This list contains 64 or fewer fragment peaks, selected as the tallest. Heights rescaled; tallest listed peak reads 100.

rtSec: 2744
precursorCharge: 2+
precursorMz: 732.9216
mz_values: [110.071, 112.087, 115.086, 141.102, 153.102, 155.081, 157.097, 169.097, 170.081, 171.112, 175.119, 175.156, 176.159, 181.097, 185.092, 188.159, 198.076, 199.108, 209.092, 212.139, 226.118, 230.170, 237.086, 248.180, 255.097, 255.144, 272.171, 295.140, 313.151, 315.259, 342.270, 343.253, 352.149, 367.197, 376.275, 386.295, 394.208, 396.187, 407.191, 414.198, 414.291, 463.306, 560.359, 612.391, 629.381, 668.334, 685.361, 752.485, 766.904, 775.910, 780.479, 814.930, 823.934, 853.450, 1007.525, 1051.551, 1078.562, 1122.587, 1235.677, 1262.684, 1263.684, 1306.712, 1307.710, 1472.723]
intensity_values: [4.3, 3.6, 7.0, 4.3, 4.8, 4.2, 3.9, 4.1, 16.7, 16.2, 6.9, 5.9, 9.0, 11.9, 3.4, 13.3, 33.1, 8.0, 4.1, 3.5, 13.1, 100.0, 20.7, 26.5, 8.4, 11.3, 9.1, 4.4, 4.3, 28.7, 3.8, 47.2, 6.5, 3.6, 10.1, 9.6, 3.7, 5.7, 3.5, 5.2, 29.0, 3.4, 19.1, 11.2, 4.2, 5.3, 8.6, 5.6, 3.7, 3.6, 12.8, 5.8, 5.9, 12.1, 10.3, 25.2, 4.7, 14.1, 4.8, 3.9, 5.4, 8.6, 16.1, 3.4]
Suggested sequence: unidentified
Neutral mass: 1463.829 Da

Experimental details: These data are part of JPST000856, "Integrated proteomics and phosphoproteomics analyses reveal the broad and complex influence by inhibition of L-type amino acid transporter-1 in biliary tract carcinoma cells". The sample material stems from Homo sapiens. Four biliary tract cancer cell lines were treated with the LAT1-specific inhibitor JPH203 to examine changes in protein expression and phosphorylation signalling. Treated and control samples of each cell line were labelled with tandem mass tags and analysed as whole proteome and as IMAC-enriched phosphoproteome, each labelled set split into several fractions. Digestion: trypsin. Acquisition was done on Q Exactive.